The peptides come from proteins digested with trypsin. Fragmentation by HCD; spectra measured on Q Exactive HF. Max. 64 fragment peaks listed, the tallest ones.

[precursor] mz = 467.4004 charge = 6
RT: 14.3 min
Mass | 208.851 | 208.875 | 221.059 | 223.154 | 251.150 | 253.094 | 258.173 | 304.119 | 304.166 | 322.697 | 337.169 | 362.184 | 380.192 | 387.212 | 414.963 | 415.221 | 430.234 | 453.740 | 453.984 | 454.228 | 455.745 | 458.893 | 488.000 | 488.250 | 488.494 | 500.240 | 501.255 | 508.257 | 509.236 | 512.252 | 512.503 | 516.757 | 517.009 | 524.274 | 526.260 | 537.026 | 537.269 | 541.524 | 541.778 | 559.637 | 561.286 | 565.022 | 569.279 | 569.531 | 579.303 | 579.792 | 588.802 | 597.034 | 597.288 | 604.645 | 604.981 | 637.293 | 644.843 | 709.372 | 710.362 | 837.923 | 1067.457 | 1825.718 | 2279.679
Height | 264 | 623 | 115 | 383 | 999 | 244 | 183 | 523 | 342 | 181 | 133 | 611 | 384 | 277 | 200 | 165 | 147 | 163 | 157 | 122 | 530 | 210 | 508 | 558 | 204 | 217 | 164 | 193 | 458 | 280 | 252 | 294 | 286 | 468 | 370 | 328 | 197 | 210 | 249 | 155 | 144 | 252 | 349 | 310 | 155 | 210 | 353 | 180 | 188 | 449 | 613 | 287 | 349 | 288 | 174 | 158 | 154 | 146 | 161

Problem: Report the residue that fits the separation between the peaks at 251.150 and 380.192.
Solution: Difference 129.042, in line with glutamate (E) (residue mass 129.043).

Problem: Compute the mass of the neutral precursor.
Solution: Evaluating 6 × (m/z − 1.00728) gives 2798.359 Da.

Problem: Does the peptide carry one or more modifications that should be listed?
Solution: The answer is no.

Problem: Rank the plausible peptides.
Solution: HLEEQVDHHEKEIQHHEEAIRR
Match probability: 99%

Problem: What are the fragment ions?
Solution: 258.173 y4++, 322.697 y5++, 387.212 y6++, 455.745 y7++, 304.166 y7+++, 524.274 y8++, 644.843 y10++, 430.234 y10+++, 709.372 y11++, 837.923 y13++, 604.645 y14+++, 251.150 b2+, 380.192 b3+, 509.236 b4+, 637.293 b5+, 579.303 y9-H2O++, 579.792 y9-NH3++, 362.184 b3-H2O+, 223.154 a2+, 604.981 y14+++ isotope

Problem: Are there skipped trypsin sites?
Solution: 2, C-terminal to K11 and R21.